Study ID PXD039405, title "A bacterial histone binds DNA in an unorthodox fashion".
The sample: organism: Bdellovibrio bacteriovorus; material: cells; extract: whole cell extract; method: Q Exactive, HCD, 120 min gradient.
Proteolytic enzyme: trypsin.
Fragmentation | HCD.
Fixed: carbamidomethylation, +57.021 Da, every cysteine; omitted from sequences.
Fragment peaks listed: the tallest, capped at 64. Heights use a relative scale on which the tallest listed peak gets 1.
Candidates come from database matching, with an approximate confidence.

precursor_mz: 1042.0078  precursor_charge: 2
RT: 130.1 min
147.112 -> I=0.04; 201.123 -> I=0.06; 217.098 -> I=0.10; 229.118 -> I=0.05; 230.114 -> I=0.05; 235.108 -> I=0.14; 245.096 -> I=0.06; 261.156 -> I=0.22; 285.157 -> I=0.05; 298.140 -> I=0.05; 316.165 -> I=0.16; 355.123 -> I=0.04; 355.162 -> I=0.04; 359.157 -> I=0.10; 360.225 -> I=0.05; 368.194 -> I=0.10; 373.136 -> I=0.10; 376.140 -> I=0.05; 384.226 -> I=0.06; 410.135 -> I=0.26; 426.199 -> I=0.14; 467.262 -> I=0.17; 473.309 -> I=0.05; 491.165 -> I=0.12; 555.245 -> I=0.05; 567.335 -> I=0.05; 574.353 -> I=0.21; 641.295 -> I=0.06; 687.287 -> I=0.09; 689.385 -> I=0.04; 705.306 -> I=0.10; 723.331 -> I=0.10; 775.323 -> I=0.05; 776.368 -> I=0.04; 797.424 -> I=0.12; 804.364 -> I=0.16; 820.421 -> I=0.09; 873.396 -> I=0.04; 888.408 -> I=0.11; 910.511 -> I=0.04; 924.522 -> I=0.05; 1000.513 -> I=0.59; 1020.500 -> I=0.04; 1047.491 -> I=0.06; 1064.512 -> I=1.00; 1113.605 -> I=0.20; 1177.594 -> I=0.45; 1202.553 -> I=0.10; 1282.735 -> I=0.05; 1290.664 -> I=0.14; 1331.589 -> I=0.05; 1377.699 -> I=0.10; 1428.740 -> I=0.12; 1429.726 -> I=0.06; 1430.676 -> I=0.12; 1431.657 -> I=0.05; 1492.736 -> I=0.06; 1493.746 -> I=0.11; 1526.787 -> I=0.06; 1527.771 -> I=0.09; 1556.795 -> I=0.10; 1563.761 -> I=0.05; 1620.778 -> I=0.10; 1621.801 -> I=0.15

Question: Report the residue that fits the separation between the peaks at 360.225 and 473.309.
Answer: That is a gap of 113.084, so it matches leucine or isoleucine (L/I) (residue mass 113.084).

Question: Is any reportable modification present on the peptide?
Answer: Affirmative: oxidation on M12.

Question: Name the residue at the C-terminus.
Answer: K, lysine.

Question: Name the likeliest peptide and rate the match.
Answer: FSVEGADSILPM[+15.9949]MDTLVNK
Confidence: fairly high, 90%
Alternative assignments: FSVEGADSILPMM[+15.9949]DTLVNK (very low, 10%)

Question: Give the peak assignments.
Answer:
147.11	y1
201.12	int SI
217.10	b2-H2O
229.12	int VE
235.11	b2
245.10	int PM[+15.9949]
261.16	y2
316.17	b3-H2O
360.23	y3
373.14	int EGAD
473.31	y4
491.17	int PM[+15.9949]MD
574.35	y5
689.39	y6
775.32	b8-H2O
820.42	y7
888.41	b9-H2O
1000.51	y9-CH4SO
1047.49	y9-NH3
1064.51	y9
1177.59	y10
1290.66	y11
1377.70	y12
1428.74	y13-CH4SO
1492.74	y13
1493.75	y13 M+1
1556.80	y15-CH4SO
1563.76	y14
1620.78	y15

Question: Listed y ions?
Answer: y1, y2, y3, y4, y5, y6, y7, y9, y10, y11, y12, y13, y14 and y15.

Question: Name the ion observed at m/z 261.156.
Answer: The peak at m/z 261.156 is y2: the last 2 residues (NK), charge 1+.

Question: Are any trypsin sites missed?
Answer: There are none.